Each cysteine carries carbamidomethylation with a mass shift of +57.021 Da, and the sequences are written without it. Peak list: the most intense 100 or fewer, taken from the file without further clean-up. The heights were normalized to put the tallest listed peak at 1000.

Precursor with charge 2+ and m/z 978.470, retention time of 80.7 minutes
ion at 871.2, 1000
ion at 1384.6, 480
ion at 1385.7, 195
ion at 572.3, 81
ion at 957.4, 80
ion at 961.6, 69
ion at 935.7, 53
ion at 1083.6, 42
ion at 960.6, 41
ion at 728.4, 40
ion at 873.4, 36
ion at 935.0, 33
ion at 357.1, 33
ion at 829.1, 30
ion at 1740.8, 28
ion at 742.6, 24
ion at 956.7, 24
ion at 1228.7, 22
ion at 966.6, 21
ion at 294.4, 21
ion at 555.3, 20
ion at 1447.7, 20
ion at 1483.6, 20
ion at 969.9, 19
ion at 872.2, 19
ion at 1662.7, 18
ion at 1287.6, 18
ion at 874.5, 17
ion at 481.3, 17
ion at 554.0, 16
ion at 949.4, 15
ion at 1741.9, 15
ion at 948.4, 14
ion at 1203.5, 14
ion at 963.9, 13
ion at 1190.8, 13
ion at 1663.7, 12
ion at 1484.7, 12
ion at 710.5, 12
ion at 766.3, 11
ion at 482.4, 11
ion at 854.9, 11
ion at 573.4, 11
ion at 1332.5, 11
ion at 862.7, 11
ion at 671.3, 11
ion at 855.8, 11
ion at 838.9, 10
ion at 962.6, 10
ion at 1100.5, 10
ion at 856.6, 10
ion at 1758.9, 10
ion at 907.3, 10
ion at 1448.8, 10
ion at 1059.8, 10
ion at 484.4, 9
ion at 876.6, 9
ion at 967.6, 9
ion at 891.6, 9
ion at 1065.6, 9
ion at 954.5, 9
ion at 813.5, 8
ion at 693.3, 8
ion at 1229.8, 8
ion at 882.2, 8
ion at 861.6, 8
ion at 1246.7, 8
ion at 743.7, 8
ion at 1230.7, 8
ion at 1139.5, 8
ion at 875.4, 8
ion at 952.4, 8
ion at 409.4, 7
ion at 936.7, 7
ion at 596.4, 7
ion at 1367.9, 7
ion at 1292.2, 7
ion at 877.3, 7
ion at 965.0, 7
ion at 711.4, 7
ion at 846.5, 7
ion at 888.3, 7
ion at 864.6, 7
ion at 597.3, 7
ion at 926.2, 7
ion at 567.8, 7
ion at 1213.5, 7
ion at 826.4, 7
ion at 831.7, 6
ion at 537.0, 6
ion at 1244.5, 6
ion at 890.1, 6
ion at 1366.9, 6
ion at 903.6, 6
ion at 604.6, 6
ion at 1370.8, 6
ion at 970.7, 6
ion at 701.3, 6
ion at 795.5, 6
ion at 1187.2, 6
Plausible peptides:
  SQPCVPGFVQQGFDDLR[Label:13C(6)] | secure, 99%
Formula: C79[13C]6H128N24O27S | Share of listed intensity explained: 66% | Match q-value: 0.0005 | Protein match: Utrophin (Utrn, E9Q6R7) | Order taken from the database: P3-C4, P6-F8, V9-Q11, G12-D15, L16-R17
Interpreted peaks: y2 294.4 | b5-NH3 555.3 | b5 572.3 | b5 isotope 573.4 | y6 728.4 | y13++ 742.6 | y15++ 871.2 | b8 873.4 | b8 isotope 874.5 | y16++ 935.0 | y8-H2O 966.6 | y8-H2O isotope 967.6 | b11 1228.7 | b11 isotope 1229.8 | y12 1384.6 | y12 isotope 1385.7 | y13 1483.6 | y13 isotope 1484.7 | y15 1740.8 | y15 isotope 1741.9

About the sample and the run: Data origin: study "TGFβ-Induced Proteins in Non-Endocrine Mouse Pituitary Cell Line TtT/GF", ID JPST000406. Origin (species): Mus musculus. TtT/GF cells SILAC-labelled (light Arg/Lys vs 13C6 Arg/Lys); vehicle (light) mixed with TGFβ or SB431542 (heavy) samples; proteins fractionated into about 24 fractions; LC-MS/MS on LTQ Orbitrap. Sample conditions: strain: TtT/GF; material: cultured cells; silac mix: vehicle (light) and TGFβ (heavy); fraction: fraction 3. Digestion: trypsin. MS instrument: LTQ Orbitrap. Fragment m/z values are accurate only to about 0.5.